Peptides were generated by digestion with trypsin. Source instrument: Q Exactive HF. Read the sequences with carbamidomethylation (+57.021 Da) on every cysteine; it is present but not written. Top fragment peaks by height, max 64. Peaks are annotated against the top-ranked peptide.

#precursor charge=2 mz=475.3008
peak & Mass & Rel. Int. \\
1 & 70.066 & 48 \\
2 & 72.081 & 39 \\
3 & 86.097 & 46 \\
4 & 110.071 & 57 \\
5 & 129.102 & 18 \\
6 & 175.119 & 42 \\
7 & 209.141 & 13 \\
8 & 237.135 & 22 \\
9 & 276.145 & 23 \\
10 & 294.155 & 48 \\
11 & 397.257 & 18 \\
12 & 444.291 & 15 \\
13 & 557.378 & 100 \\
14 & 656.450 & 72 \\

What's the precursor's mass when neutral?
Result 948.587 Da; calc: (m/z − 1.00728) × 2.

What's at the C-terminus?
Arginine, symbol R.

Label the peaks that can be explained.
imm. V at 72.081; imm. L/I at 86.097; imm. H at 110.071; a2 at 129.102; y1 at 175.119; internal VH-CO at 209.141; internal VH at 237.135; b3-H2O at 276.145; b3 at 294.155; y7^2 at 397.257; y4 at 444.291; y5 at 557.378; y6 at 656.450

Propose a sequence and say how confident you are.
GVHVLGLVR (99%)

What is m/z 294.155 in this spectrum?
That's b3 at m/z 294.155, in other words the first 3 residues (GVH), charge 1+.

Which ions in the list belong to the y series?
y1, y4, y5, y6 and y7.

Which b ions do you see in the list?
b3.